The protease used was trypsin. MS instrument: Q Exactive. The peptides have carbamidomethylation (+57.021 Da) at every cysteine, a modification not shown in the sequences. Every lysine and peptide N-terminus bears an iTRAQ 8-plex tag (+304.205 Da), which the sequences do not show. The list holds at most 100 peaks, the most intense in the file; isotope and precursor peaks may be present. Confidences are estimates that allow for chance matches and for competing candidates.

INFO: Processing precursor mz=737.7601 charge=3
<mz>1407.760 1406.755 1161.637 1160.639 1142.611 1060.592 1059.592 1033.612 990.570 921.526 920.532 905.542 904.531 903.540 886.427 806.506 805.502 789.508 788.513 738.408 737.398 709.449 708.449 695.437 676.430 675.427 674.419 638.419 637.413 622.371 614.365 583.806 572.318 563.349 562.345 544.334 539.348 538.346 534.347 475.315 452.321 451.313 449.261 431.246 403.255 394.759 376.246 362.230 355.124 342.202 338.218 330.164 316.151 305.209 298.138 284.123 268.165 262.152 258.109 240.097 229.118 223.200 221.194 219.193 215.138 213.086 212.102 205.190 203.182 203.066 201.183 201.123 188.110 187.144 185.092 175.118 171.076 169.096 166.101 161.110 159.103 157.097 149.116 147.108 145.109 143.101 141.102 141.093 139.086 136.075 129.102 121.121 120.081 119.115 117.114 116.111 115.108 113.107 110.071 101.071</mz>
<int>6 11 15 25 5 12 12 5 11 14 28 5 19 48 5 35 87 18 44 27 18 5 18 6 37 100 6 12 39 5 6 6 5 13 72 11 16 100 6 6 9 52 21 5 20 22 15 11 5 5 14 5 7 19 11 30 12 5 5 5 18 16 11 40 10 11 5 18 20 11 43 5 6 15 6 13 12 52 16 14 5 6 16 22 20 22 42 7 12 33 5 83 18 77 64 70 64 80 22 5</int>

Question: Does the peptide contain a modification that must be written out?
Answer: None.

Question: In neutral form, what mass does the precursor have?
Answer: In daltons, 2210.258, from (m/z − 1.00728) × 3.

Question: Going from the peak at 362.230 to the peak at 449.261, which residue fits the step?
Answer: The gap comes to 87.031. The residue that fits is serine (S), residue mass 87.032.

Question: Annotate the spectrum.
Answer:
reporter ion: 113.107
reporter ion: 115.108
reporter ion: 116.111
reporter ion: 117.114
reporter ion: 119.115
reporter ion: 121.121
int PA-CO: 141.102
int PA: 169.096
int DP-CO: 185.092
int TI-CO: 187.144
int SL: 201.123
int DS: 203.066
int DP: 213.086
int TI: 215.138
int ID: 229.118
int PAV: 268.165
int DPA: 284.123
whole tag: 305.209
int TID: 330.164
int LID: 342.202
b(1): 362.230
y(5)++: 403.255
b(2): 449.261
y(1): 451.313
a(3): 534.347
y(2): 538.346
y(2) iso1: 539.348
b(3)-H2O: 544.334
b(3): 562.345
b(3) iso1: 563.349
y(3): 637.413
y(3) iso1: 638.419
b(4): 675.427
b(4) iso1: 676.430
y(4): 708.449
y(4) iso1: 709.449
b(5): 788.513
y(5): 805.502
y(5) iso1: 806.506
b(6): 903.540
y(6): 920.532
b(7): 990.570
y(7): 1033.612
b(8)-H2O: 1059.592
b(8)-H2O iso1: 1060.592
b(9)-H2O: 1160.639
b(9)-H2O iso1: 1161.637
b(11): 1406.755
b(11) iso1: 1407.760

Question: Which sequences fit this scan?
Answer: GSLLIDSSTIDPAVSK (confidence 0.99)

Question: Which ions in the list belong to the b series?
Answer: b1, b2, b3, b4, b5, b6, b7 and b11.

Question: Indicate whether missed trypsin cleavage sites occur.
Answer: Zero.

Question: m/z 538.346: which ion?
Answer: The signal at m/z 538.346 is annotated y(2): the last 2 residues (SK), charge 1+.

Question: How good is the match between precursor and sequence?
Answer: Compared with the calculated m/z (737.7613), the error amounts to -1.6 ppm.